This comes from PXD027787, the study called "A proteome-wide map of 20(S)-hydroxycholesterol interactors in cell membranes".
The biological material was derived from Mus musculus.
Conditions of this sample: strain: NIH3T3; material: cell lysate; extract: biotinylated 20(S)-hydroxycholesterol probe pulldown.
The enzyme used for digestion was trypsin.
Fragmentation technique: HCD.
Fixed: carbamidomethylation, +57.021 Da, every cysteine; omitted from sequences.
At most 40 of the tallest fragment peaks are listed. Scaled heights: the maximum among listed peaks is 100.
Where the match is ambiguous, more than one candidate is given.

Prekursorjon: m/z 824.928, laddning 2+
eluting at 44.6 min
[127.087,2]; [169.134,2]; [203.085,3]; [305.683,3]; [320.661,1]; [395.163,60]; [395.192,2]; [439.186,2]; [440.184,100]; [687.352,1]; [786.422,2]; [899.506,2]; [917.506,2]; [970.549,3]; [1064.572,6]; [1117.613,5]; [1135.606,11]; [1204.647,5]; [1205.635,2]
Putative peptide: AMELSFALVNGNNIR 90%
PTMs: none
Elemental formula: C71H117N21O22S
Theoretical neutral mass: 1647.8403 Da
Explained intensity: 10%
Protein: AP-1 complex subunit gamma-1 (Ap1g1, P22892)
Residues: 365-379
Organism: Mus musculus
Neutral mass: 1647.841 Da
Fragment assignments:
m/z 1117.613: y10
m/z 1204.647: y11
m/z 203.085: b2
m/z 970.549: y9
m/z 899.506: y8
m/z 786.422: y7
m/z 687.352: y6